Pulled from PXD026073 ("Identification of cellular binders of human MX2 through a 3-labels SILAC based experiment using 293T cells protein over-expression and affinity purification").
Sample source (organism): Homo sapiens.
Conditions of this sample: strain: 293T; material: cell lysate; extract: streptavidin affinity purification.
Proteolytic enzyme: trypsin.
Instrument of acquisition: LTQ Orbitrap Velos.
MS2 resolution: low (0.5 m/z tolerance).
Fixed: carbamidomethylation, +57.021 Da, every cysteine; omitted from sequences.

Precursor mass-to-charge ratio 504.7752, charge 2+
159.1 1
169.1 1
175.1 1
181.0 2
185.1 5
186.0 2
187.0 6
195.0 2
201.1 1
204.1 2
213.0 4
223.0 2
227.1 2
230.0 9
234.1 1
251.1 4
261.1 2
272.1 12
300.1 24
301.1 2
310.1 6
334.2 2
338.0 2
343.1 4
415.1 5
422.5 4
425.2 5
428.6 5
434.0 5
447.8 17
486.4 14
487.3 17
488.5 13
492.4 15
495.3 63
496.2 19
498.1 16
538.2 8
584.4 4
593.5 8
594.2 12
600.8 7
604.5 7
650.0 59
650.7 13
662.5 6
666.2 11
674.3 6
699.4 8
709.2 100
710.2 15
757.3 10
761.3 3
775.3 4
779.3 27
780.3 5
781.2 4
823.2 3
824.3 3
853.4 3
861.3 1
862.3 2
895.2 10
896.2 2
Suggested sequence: TQLQLDER[Label:13C(6)] 70%
Measured neutral mass: 1007.536 Da
Peak assignments:
159.1 1 ?
169.1 1 ?
175.1 1 ?
181.0 2 y1
185.1 5 ?
186.0 2 ?
187.0 6 ?
195.0 2 ?
201.1 1 ?
204.1 2 ?
213.0 4 b2-NH3
223.0 2 ?
227.1 2 ?
230.0 9 b2
234.1 1 ?
251.1 4 ?
261.1 2 ?
272.1 12 ?
300.1 24 ?
301.1 2 ?
310.1 6 y2
334.2 2 ?
338.0 2 ?
343.1 4 b3
415.1 5 ?
422.5 4 ?
425.2 5 y3
428.6 5 ?
434.0 5 ?
447.8 17 ?
486.4 14 ?
487.3 17 ?
488.5 13 ?
492.4 15 ?
495.3 63 p-H2O^2
496.2 19 ?
498.1 16 ?
538.2 8 y4
584.4 4 b5
593.5 8 ?
594.2 12 ?
600.8 7 ?
604.5 7 ?
650.0 59 ?
650.7 13 ?
662.5 6 ?
666.2 11 y5
674.3 6 ?
699.4 8 b6
709.2 100 ?
710.2 15 ?
757.3 10 ?
761.3 3 y6-H2O
775.3 4 ?
779.3 27 y6
780.3 5 y6+i
781.2 4 ?
823.2 3 ?
824.3 3 ?
853.4 3 ?
861.3 1 ?
862.3 2 ?
895.2 10 ?
896.2 2 ?